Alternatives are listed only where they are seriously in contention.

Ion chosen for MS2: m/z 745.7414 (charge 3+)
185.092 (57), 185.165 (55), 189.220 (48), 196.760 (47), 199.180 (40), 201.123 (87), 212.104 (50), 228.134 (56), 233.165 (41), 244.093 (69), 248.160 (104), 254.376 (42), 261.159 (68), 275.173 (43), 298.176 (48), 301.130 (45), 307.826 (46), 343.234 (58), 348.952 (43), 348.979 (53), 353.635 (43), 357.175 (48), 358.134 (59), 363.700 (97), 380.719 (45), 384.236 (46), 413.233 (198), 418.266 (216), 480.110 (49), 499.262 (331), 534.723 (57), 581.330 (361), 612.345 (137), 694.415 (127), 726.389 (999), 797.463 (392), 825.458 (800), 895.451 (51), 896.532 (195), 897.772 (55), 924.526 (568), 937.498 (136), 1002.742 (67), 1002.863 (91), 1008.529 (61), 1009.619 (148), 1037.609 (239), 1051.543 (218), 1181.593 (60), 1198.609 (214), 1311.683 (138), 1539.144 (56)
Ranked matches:
1. RNLDINVVLFNNEIYGLTK: 0.99
Chemical formula: C101H163N27O30
Bond coverage: 13 of 18
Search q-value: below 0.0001
Protein: Alpha oxoglutarate ferredoxin oxidoreductase, beta subunit (CT0162, Q8KG08)
Protein positions: 115-133
Observed mass: 2234.202 Da
Ion assignments: 201.123 is y4-NH3++ | 228.134 is int NL | 233.165 is int LF-CO | 244.093 is int NE | 248.160 is y2 | 261.159 is int LF | 343.234 is y3-H2O | 357.175 is int NEI | 358.134 is int NNE | 363.700 is b6++ | 384.236 is b3 | 413.233 is b7++ | 418.266 is y4 | 499.262 is b4 | 581.330 is y5 | 612.345 is b5 | 694.415 is y6 | 726.389 is b6 | 797.463 is a7 | 825.458 is b7 | 896.532 is a8 | 924.526 is b8 | 937.498 is y8 | 1009.619 is a9 | 1037.609 is b9 | 1051.543 is y9 | 1181.593 is y10-NH3 | 1198.609 is y10 | 1311.683 is y11

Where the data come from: Sample organism: Chlorobaculum tepidum TLS. Sample conditions: material: whole cell lysate; time: 40 hours post incubation. The proteins were cleaved with trypsin. Acquired with HCD fragmentation.